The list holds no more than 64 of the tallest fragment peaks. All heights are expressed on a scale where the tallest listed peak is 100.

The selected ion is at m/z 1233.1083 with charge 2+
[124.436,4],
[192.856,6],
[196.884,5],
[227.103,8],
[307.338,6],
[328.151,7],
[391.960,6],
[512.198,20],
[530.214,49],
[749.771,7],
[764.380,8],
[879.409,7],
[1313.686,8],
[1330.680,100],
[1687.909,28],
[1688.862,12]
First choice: TFPETSDPLFPQLIDNSSLSEK
Reliability: weak
Peak annotations: [(1330.680, "y12"), (1687.909, "y15"), (227.103, "internal PE"), (764.380, "y7"), (328.151, "internal PET"), (879.409, "y8")]

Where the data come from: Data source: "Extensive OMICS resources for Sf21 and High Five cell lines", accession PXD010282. Organisms in this study: Spodoptera frugiperda and Trichoplusia ni. Sample details: strain: High Five; material: cells; extract: tryptic peptides, high pH reversed-phase prefractionated; method: MaxQuant Andromeda peak list, HCD FTMS. The digest was prepared with trypsin. The peak lists were processed by MaxQuant, which moves fragments of known charge to their 1+ m/z.